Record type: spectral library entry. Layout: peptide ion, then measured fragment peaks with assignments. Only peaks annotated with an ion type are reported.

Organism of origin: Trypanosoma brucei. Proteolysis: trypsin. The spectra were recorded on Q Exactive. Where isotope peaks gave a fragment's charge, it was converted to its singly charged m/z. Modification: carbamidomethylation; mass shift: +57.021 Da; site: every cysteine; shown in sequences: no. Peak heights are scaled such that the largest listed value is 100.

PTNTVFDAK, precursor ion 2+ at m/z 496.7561
895.462: 70 y8
794.405: 39 y7
680.360: 16 y6
579.318: 14 y5
480.247: 39 y4
333.182: 19 y3
218.150: 59 y2
201.124: 15 y2-NH3
199.108: 24 b2
171.113: 46 a2
147.113: 81 y1
130.087: 44 y1-NH3
129.103: 100 y1-H2O
120.081: 54 immonium F
Estimated probability: 99%